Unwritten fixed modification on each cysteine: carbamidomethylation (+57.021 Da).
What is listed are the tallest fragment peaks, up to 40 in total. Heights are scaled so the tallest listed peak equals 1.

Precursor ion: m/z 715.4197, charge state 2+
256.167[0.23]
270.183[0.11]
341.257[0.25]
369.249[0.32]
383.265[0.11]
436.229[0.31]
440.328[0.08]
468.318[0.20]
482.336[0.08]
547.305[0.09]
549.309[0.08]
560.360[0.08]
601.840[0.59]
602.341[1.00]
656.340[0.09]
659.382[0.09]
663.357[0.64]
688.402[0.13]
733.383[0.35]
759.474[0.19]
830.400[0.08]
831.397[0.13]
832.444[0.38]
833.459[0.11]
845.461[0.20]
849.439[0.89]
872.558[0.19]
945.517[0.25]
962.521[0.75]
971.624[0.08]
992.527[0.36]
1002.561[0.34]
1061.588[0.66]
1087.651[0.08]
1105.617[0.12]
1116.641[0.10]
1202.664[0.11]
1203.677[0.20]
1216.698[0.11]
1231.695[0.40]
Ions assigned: y4 at 549.309, y5 at 663.357, y6 at 849.439, y7 at 962.521, y8 at 1061.588, y10 at 1231.695, b3 at 256.167, b4 at 369.249, b5 at 468.318, a4 at 341.257, int. VGI at 270.183, int. GIVL at 383.265
Suggested sequence: VVGIVLWNVFNR(me)
Confidence: uncertain, 45%

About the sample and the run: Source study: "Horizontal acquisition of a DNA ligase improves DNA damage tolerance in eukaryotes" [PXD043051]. Taxon: Adineta vaga. The digesting enzyme was trypsin. Data were collected on timsTOF Pro.